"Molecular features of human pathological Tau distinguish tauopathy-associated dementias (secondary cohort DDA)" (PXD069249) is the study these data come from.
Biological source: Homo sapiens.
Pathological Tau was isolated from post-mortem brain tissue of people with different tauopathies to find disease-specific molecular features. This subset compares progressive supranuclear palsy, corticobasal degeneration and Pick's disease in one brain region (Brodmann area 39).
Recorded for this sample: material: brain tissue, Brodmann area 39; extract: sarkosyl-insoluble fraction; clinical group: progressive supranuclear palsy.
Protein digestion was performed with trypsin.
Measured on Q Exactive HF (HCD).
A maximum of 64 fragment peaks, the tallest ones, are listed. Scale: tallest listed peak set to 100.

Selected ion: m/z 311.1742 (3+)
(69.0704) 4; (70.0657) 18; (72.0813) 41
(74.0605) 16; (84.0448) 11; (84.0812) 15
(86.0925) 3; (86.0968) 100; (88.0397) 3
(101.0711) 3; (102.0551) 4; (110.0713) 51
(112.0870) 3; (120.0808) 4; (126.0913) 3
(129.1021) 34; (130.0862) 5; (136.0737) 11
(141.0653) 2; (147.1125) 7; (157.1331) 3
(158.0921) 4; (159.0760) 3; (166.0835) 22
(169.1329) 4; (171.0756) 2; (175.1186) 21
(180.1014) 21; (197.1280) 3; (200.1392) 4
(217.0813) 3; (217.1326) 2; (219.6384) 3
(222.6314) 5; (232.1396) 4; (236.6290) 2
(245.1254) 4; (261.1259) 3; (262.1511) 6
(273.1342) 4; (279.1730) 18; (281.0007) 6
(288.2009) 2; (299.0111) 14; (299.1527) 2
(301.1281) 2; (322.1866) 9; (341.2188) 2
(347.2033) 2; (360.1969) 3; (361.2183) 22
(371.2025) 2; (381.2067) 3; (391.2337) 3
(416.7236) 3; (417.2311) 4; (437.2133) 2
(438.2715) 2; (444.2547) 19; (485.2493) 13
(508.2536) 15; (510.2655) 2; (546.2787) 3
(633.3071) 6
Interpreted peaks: 72.0813 is immonium V | 84.0448 is immonium Q-NH3 | 84.0812 is immonium K-NH3 | 101.0711 is immonium Q | 112.0870 is immonium R-NH3 | 158.0921 is y1-NH3 | 175.1186 is y1 | 232.1396 is y2 | 360.1969 is y3 | 381.2067 is y6++ | 416.7236 is y7++ | 546.2787 is y4 | 633.3071 is y5
Possible identities: {"VAKSWQGR": 0.90}
Molecular formula: C41H66N14O11
Error: -3.0 ppm
Explained intensity: 19%
Backbone bonds with an ion: 7 of 7
Protein's organism: Homo sapiens